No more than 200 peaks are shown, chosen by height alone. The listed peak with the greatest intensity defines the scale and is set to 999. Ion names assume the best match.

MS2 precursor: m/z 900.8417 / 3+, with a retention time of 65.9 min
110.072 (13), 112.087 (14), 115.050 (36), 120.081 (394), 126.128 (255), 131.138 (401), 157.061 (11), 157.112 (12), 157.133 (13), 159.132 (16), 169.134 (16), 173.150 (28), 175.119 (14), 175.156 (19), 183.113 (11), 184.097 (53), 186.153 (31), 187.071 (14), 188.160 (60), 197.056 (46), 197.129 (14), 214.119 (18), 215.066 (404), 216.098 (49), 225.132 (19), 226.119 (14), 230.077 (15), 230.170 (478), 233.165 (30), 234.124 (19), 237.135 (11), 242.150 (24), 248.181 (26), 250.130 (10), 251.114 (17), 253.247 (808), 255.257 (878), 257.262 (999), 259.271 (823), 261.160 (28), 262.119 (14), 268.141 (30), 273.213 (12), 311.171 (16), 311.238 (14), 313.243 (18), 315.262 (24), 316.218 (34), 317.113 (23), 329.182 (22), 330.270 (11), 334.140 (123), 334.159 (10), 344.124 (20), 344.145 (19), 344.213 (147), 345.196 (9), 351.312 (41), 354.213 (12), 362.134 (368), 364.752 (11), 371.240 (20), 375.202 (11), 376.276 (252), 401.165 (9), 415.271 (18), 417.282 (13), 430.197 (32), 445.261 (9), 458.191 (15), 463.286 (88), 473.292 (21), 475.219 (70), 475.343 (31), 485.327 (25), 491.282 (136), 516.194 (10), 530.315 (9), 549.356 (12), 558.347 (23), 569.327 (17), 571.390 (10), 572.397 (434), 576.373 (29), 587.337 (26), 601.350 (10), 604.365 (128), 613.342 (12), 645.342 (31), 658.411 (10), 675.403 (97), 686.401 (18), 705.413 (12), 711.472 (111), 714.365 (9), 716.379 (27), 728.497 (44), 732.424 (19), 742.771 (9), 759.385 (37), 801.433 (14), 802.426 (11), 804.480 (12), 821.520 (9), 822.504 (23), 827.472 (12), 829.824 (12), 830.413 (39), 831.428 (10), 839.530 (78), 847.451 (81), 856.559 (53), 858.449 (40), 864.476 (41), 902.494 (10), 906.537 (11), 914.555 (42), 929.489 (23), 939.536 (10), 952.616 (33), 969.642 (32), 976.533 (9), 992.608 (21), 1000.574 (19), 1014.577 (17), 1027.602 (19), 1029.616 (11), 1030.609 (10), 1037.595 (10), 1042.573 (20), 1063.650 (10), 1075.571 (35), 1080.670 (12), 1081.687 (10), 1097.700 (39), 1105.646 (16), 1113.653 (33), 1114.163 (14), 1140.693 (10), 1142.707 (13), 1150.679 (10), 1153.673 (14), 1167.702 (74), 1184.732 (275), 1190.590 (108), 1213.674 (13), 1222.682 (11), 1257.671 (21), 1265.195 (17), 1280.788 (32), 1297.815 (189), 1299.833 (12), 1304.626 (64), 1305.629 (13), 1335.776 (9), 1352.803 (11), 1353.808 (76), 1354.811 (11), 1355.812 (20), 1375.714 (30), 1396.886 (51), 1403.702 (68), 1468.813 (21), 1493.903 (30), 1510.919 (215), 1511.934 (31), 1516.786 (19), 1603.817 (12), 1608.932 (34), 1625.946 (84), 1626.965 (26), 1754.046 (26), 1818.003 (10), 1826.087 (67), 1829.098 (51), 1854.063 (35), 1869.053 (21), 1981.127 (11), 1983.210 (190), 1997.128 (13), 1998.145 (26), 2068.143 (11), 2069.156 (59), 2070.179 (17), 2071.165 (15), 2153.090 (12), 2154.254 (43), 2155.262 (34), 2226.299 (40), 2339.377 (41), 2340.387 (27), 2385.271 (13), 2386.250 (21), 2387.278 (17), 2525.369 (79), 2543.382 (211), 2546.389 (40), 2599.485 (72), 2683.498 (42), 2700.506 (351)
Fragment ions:
y1: 376.276
y2: 475.343
y3: 572.397
y4: 728.497
y4++: 364.752
y5: 856.559
y6: 969.642
y6++: 485.327
y7: 1097.700
y7++: 549.356
y8: 1184.732
y9: 1297.815
y10: 1396.886
y11: 1510.919
y12: 1625.946
y13: 1854.063
b1: 344.213
b2: 491.282
b3: 604.365
b4: 675.403
b5: 732.424
b6: 847.451
b7: 1075.571
b8: 1190.590
b9: 1304.626
b10: 1403.702
b11: 1516.786
b12: 1603.817
y4-NH3: 711.472
y5-NH3: 839.530
y6-NH3: 952.616
y7-NH3: 1080.670
y8-NH3: 1167.702
y9-NH3: 1280.788
y11-NH3: 1493.903
y12-NH3: 1608.932
y12-H2O++: 804.480
y14-NH3++: 976.533
b3-NH3: 587.337
a1: 316.218
a2: 463.286
a3: 576.373
a10: 1375.714
precursor: 2700.506
internal LAG: 242.150
internal ISQ-H2O: 311.171
internal ISQ: 329.182
internal GDK(succ): 401.165
internal K(succ)DN: 458.191
internal GDK(succ)D: 516.194
imm(R-NH3): 112.087
imm(F): 120.081
whole tag: 230.170
reporter: 126.128
reporter: 131.138
b9 isotope: 1305.629
y11 isotope: 1511.934
Matches: {"(tmt)-NFLAGDK(succ)DNVISQIQRPVK(tmt)": 0.90}
Modified residues: a TMT 6/10/11-plex tag on the N-terminus, succinylation on K7 and a TMT 6/10/11-plex tag on K19
Theoretical neutral mass: 2699.5012 Da
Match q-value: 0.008
Protein match: Cupin type-1 domain-containing protein (KIW84_056125, A0A9D5AGJ1)
Observed mass: 2699.503 Da
Order not shown by the fragments: none

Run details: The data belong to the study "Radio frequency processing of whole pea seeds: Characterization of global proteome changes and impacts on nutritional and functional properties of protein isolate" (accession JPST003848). Derived from Lathyrus oleraceus subsp. oleraceus. Recorded for this sample: material: seed protein isolate. Enzymatic digestion was performed using trypsin. Spectra from Q Exactive.